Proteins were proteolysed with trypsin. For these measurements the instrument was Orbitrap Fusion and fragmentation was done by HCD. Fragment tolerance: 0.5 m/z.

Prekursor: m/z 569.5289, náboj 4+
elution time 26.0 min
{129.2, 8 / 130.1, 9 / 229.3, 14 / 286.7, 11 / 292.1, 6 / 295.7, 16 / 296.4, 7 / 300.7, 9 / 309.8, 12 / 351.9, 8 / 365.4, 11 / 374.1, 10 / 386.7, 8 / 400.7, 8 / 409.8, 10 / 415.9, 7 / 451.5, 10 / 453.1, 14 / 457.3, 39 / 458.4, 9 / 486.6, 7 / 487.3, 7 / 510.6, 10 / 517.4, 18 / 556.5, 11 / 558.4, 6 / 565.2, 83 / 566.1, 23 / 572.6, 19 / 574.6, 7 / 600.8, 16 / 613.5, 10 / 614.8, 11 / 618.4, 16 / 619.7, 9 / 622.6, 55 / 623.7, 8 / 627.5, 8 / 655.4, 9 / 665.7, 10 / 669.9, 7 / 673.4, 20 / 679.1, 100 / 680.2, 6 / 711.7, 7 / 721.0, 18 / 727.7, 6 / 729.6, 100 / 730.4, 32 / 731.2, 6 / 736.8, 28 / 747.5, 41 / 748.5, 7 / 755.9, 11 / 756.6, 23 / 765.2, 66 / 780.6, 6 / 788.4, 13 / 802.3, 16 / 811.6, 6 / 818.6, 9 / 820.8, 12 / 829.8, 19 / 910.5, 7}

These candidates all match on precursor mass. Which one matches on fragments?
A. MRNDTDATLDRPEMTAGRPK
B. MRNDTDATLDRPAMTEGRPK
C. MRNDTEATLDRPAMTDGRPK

C, i.e. MRNDTEATLDRPAMTDGRPK. Matched b and y ion counts: 9 for A, 13 for B and 26 for C.

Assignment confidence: 0.99
Interpreted peaks:
729.6: y13(2+)
679.1: y12(2+)
765.2: y14(2+)
622.6: y11(2+)
747.5: b6
457.3: y4
736.8: b13(2+)
673.4: y6
572.6: y5
829.8: y15(2+)
517.4: b4
802.3: b14(2+)
618.4: b5
229.3: y4(2+)
453.1: y12(3+)
309.8: b5(2+)
286.7: y5(2+)
510.6: y14(3+)
818.6: b7
655.4: y6-18
458.4: y4+i
130.1: y1-17
129.2: y1-18
748.5: b6+i
574.6: b10(2+)